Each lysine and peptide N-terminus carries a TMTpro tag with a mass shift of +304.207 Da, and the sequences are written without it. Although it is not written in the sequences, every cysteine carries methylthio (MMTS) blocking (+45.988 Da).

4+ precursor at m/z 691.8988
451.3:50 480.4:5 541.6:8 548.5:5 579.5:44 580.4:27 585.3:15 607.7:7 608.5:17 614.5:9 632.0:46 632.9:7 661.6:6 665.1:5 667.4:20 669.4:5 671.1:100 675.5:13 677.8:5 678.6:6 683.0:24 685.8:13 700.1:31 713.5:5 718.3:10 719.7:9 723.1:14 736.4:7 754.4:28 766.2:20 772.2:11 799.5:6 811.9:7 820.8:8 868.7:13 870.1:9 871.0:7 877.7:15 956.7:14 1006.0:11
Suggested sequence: ASTTLDIKDSISAVSSEK [very high, 99%]
PTMs: only the fixed ones
Molecular formula: C101[13C]21H209N23[15N]6O41
Calculated mass: 2763.5687 Da
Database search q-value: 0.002
From protein: Microtubule-associated protein 1B (MAP1B, P46821)
Position in protein: 1233-1250
Protein's organism: Homo sapiens
Peaks accounted for: 451.3 [y1], 754.4 [y4], 667.4 [y3], 877.7 [b11²⁺], 956.7 [b13²⁺], 868.7 [b11-H2O²⁺], 1006.0 [b14²⁺], 811.9 [b10-H2O²⁺], 736.4 [y4-H2O]

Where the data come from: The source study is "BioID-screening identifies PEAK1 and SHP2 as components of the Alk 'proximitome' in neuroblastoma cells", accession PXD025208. Derived from Homo sapiens. Experimental condition: strain: neuroblastoma cell line expressing inducible ALK-BirA*; material: cells; extract: streptavidin pull-down of biotinylated proteins. Proteins were cut into peptides with trypsin. The instrument in this experiment was Orbitrap Fusion Lumos; ions were fragmented by CID. MS2 resolution: low (0.5 m/z tolerance).